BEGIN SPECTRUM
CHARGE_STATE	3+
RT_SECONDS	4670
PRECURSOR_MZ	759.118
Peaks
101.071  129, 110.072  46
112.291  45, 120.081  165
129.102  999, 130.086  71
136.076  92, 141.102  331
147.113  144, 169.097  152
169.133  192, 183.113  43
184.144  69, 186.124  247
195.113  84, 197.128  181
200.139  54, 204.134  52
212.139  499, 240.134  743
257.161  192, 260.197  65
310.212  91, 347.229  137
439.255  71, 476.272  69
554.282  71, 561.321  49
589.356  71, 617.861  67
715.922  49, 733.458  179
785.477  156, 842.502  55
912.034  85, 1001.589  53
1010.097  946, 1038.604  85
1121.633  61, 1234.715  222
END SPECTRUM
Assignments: y1 (147.113), y2 (260.197), y3 (347.229), y4 (476.272), y5 (589.356), y7 (785.477), y13²⁺ (733.458), y16²⁺ (912.034), y18²⁺ (1010.097), b2 (257.161), y1-H2O (129.102), y1-NH3 (130.086), y18-NH3²⁺ (1001.589), b2-NH3 (240.134), b2-H2O²⁺ (120.081), b3-NH3²⁺ (169.097), a1 (101.071), int PV-CO (169.133), int PV (197.128), int PVL (310.212), int PVLE (439.255), int PVLED (554.282)
Interpretation: (+57.02)-AKPVLEDLRQGLLPVLESLK [less likely, 25%] or AK(+57.02)PVLEDLRQGLLPVLESLK [less likely, 15%]
The doubt is over which residue is modified.
Observed mass: 2274.332 Da

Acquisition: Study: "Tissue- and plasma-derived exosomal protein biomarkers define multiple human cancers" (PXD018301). Species in the dataset: Homo sapiens and Mus musculus. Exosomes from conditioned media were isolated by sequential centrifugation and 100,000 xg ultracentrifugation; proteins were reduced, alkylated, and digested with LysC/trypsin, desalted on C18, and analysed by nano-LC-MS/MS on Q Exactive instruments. Digestion was done with trypsin. Dissociation method: HCD.